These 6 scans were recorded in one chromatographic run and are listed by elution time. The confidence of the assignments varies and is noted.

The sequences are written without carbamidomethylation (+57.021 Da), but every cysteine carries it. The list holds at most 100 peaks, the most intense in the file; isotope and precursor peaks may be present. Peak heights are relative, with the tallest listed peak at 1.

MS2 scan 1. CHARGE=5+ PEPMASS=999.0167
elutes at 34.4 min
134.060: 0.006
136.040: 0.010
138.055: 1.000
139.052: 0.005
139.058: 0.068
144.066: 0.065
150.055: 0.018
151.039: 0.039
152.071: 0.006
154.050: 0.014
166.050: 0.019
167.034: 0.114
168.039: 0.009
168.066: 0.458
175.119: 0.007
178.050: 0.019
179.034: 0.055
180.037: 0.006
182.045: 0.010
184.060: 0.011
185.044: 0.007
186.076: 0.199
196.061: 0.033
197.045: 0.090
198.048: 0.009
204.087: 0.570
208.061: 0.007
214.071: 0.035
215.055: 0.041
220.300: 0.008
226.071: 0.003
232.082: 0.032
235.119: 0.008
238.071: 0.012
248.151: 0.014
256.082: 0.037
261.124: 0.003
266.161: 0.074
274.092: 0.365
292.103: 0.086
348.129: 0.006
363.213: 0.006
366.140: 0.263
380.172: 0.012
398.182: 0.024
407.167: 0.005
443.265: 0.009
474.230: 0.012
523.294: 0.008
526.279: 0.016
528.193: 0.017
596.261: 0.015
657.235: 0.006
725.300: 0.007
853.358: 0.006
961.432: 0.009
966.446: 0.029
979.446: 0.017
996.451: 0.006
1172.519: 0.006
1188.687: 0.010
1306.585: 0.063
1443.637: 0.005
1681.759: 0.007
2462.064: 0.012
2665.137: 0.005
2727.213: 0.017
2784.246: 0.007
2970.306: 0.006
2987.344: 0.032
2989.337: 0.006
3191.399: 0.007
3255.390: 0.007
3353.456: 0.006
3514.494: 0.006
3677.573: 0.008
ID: no confident match

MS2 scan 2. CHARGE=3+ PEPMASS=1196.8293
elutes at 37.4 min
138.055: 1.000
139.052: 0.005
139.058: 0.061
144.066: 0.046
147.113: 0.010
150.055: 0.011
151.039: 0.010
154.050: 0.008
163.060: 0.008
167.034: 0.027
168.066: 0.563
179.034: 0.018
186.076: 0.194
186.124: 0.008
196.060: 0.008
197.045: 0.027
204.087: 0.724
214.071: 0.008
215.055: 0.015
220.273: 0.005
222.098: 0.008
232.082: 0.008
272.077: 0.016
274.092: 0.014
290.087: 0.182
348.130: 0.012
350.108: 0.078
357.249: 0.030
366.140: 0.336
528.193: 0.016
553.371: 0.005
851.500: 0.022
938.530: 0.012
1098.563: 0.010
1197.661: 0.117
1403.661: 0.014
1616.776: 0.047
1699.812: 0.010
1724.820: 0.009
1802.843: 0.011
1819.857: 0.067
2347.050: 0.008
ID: NVSSMCSPNSPVPIK carrying about 1972 Da of N-glycan of unsettled composition
ID confidence: fairly confident
Fragment annotation: 138.055: HexNAc fragment oxonium; 204.087: HexNAc oxonium; 168.066: HexNAc-2H2O oxonium; 366.140: HexHexNAc oxonium; 186.076: HexNAc-H2O oxonium; 1819.857: Y1; 139.058: HexNAc fragment oxonium iso1; 1616.776: Y0; 144.066: HexNAc fragment oxonium; 357.249: y3; 851.500: y8; 528.193: Hex2HexNAc oxonium; 1403.661: y13; 938.530: y9; 1098.563: y10; 147.113: y1

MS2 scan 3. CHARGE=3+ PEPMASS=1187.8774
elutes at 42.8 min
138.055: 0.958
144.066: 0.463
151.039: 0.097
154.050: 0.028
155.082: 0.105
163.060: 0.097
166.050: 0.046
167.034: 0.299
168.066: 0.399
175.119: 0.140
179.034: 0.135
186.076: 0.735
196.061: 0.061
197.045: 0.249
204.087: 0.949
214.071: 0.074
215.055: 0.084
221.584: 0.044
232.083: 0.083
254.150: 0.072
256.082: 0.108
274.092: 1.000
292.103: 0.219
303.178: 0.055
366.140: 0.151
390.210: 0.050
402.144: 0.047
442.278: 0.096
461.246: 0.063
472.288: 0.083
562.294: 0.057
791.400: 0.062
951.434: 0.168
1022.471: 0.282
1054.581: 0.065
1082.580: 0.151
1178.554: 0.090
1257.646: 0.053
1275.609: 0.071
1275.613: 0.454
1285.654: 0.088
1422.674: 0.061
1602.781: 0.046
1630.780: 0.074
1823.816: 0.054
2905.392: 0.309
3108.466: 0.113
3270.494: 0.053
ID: VSVRPLAQCAPGSCFPGVACTQTASGAR and O-linked sugar of composition HexNAc1Hex1NeuAc1 (+656.228 Da), position not fixed by the fragments
ID confidence: fairly confident
Fragment annotation: 274.092: NeuAc-H2O oxonium; 138.055: HexNAc fragment oxonium; 204.087: HexNAc oxonium; 186.076: HexNAc-H2O oxonium; 144.066: HexNAc fragment oxonium; 1275.613: y13; 168.066: HexNAc-2H2O oxonium; 2905.392: Y0; 1022.471: y10; 292.103: NeuAc oxonium; 951.434: y9; 1082.580: b10; 366.140: HexHexNAc oxonium; 175.119: y1; 3108.466: Y1; 155.082: int. PG; 442.278: b4; 1178.554: y12; 1630.780: b15; 254.150: int. PGV; 1054.581: a10; 461.246: y5; 791.400: y8; 1422.674: y14; 562.294: y6; 303.178: y3; 1823.816: y18; 390.210: y4; 402.144: int. PGSC; 1602.781: a15

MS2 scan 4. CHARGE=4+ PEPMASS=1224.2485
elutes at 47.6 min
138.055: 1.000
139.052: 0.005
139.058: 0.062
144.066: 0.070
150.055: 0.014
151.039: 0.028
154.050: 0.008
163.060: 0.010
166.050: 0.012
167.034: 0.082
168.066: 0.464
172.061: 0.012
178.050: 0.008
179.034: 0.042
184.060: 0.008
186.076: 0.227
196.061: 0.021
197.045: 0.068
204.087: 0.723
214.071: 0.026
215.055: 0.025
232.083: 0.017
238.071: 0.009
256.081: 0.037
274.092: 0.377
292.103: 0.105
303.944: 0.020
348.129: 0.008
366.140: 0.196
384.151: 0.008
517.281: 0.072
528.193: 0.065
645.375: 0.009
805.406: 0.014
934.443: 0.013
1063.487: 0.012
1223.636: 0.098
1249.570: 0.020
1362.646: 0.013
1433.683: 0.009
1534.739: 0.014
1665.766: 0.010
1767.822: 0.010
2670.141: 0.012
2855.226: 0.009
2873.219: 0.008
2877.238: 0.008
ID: no peptide assigned

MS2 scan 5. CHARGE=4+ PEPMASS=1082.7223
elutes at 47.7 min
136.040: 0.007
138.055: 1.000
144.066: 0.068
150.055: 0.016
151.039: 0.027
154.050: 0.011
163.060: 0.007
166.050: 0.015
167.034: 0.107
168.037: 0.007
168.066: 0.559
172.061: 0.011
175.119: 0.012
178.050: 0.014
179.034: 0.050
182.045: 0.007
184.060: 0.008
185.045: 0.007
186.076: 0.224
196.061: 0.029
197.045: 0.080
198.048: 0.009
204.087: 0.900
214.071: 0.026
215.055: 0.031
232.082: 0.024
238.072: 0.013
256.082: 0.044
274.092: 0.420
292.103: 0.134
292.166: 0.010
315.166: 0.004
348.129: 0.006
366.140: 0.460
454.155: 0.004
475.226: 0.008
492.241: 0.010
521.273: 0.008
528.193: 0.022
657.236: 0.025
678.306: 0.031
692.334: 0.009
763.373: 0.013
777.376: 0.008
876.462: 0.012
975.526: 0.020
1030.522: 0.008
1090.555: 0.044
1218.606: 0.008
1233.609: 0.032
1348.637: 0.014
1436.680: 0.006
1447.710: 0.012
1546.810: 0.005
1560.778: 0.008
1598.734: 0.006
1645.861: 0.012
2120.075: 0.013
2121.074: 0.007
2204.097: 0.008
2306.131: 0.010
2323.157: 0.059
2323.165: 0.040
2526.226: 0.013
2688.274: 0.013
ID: YKGTAGNALVDGASQLVGENR with an N-glycan of about 2206 Da, composition not settled, taking the precursor as the M+2 isotope peak
ID confidence: fairly confident
Fragment annotation: 138.055: HexNAc fragment oxonium; 204.087: HexNAc oxonium; 168.066: HexNAc-2H2O oxonium; 366.140: HexHexNAc oxonium; 274.092: NeuAc-H2O oxonium; 186.076: HexNAc-H2O oxonium; 292.103: NeuAc oxonium; 144.066: HexNAc fragment oxonium; 2323.157: Y1; 1090.555: b11; 657.236: HexHexNAcNeuAc oxonium; 528.193: Hex2HexNAc oxonium; 975.526: b10; 763.373: b8; 2526.226: Y2; 2120.075: Y0; 2688.274: Y3; 1645.861: b17; 175.119: y1; 876.462: b9; 292.166: b2; 2121.074: Y0 iso1

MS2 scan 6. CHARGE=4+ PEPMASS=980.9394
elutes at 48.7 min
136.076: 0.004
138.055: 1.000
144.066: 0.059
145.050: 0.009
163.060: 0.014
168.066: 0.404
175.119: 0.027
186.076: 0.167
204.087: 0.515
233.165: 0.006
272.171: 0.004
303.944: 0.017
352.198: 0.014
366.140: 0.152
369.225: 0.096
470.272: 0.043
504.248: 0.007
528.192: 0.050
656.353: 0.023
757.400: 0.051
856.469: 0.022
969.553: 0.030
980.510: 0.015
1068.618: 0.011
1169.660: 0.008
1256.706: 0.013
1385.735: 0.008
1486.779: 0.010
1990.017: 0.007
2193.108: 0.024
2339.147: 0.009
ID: unassigned

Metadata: The sample under study is from Equus caballus. Synovial fluid treated with hyaluronidase, low-abundance proteins enriched with ProteoMiner beads, on-bead trypsin digestion with RapiGest; nano-LC C18 2 h gradient, Q Exactive HF positive DDA top12 HCD; Progenesis QI label-free quantification. Conditions of this sample: material: synovial fluid; health: osteochondrosis; extract: ProteoMiner low-abundance protein enrichment, on-bead tryptic digest. The protease here was trypsin.